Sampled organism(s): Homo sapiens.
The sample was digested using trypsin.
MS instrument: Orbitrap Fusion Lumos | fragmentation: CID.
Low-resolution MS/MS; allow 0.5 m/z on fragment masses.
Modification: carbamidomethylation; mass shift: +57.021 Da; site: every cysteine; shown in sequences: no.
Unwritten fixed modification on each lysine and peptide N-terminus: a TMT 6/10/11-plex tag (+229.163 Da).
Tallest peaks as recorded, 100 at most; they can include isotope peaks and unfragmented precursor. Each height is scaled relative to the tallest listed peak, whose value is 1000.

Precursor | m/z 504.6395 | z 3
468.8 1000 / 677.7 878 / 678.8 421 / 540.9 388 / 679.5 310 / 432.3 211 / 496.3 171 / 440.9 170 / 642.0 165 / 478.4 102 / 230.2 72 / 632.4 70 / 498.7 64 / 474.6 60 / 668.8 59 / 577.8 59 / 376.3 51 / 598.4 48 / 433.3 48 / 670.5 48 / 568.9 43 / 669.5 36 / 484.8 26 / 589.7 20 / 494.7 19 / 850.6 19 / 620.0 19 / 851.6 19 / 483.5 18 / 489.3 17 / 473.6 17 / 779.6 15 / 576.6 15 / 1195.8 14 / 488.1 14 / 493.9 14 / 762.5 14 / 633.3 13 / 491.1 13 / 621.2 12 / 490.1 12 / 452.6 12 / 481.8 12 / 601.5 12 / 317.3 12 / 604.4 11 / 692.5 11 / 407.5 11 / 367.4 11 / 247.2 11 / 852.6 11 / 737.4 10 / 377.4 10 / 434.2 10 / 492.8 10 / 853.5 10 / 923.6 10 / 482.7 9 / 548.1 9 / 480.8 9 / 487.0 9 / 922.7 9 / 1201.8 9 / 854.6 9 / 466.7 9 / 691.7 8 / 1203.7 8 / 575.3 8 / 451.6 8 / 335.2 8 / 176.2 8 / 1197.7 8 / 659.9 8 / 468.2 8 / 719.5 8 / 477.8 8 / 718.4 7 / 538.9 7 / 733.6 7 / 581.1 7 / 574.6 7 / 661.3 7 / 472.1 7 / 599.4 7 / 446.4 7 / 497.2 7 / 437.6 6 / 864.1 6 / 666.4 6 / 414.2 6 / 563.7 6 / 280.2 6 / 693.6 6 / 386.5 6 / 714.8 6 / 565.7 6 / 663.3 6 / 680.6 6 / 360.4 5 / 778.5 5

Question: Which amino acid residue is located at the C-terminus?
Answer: Lysine, symbol K.

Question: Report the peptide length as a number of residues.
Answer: Its length is 7 residues.

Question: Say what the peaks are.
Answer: 376.3 -> y1 +K, 440.9 -> y3^2 +FK, 540.9 -> y5^2 +AE, 598.4 -> y6^2 +D, 432.3 -> b2 +SD, 632.4 -> b4 +AE, 568.9 -> b6^2 +FK, 496.3 -> y4-H2O^2, 498.7 -> p-H2O^3, 377.4 -> y1 isotope, 433.3 -> b2 isotope, 633.3 -> b4 isotope

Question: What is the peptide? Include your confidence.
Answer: SDAEFKK (99%)

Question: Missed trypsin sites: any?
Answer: The missed-cleavage count is 1, with no cut after K6.

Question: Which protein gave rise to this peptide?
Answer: Ligand-dependent nuclear receptor-interacting factor 1 (LRIF1, Q5T3J3), residues 566 to 572.

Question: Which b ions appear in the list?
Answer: b2, b4 and b6.

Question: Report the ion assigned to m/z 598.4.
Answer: m/z 598.4 is identified as y6^2, representing the last 6 residues (DAEFKK), charge 2+.